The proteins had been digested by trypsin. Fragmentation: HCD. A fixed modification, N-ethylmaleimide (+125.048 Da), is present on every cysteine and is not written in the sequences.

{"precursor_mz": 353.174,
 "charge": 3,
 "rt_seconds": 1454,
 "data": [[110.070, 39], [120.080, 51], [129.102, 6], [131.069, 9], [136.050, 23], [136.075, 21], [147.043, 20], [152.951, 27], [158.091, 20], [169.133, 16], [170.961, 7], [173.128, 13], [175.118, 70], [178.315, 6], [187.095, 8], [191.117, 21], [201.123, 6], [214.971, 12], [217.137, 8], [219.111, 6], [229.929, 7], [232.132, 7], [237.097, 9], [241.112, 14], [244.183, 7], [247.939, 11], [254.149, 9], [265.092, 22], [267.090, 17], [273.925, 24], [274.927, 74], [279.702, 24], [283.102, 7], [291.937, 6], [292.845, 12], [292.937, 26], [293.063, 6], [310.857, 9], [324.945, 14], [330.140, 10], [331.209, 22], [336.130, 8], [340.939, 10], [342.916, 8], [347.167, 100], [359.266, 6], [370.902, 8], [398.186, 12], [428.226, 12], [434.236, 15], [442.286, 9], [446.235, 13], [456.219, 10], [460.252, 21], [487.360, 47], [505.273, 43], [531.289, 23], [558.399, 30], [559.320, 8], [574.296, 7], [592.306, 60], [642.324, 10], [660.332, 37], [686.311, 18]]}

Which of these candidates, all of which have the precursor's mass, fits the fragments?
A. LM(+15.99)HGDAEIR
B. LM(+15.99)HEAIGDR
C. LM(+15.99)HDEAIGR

B. b and y ions with a match: 3 for A, 6 for B and 3 for C.

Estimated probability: 0.99
Annotated peaks:
immonium H	110.07
y1-NH3	158.09
y1	175.12
y3-NH3	330.14
y3	347.17
b3	398.19
y4	460.25
y5	531.29
y6-H2O	642.32
y6	660.33